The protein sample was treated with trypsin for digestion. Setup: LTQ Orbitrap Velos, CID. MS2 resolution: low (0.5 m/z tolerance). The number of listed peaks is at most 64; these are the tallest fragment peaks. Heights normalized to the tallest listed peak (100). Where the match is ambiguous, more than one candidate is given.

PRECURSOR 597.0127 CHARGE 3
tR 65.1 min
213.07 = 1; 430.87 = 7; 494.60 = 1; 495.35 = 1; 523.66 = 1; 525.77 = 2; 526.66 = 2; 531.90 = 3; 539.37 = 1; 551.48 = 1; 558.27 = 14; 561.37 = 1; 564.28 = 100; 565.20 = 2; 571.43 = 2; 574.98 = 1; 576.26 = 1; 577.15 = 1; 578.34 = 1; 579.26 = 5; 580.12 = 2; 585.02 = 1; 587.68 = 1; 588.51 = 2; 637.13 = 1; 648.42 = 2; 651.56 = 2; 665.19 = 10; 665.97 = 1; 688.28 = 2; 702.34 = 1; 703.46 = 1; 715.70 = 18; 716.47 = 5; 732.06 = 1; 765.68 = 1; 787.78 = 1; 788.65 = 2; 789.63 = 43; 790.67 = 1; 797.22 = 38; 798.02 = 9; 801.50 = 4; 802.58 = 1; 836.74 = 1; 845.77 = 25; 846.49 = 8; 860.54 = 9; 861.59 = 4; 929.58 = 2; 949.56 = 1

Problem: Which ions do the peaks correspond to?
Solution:
860.54,y8
430.87,y8(2+)
665.19,y13(2+)
715.70,y14(2+)
797.22,y15(2+)
531.90,y15(3+)
845.77,y16(2+)
564.28,y16(3+)
801.50,b8
525.77,y15-H2O(3+)
558.27,y16-H2O(3+) or b6-NH3
802.58,b8 iso1
861.59,y8 iso1

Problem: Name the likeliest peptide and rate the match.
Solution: VPYTGGLLKPDALGFLK [confident, 99%]

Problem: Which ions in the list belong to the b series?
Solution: b8.